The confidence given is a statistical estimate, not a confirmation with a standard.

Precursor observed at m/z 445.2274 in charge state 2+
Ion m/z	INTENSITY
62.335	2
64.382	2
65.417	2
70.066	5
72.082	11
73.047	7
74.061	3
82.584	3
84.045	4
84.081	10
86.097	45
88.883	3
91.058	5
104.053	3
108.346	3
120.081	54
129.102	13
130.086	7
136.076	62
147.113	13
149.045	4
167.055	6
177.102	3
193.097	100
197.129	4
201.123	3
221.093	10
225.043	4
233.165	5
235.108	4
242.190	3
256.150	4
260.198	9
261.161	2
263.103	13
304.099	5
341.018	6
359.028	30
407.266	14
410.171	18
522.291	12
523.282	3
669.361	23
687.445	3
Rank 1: GYFDFLK
Estimated confidence: 99%
Theoretical neutral mass: 888.4382 Da | Error: +2.3 ppm | Explained intensity: 76%
Ions assigned:
147.11: y1 +K
260.20: y2 +L
407.27: y3 +F
522.29: y4 +D
669.36: y5 +F
221.09: b2 +GY
129.10: y1-H2O
130.09: y1-NH3
193.10: a2
233.17: int(FL-CO)
235.11: int(FD-CO)
261.16: int(FL)
263.10: int(FD)
410.17: int(FDF)
84.08: imm. K-NH3
86.10: imm. L/I
120.08: imm. F
136.08: imm. Y

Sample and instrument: Sample: Maribacter sp. MAR_2009_72. Conditions of this sample: strain: MAR_2009_72 (DSM 29384); material: cells; medium: HaHa_100V with 0.3 g/L casamino acids; treatment: galactose; dose: 2 g/L; time: harvest at OD600 0.25. Enzymatic digestion was performed using trypsin. Fragmentation: HCD; instrument: Q Exactive HF.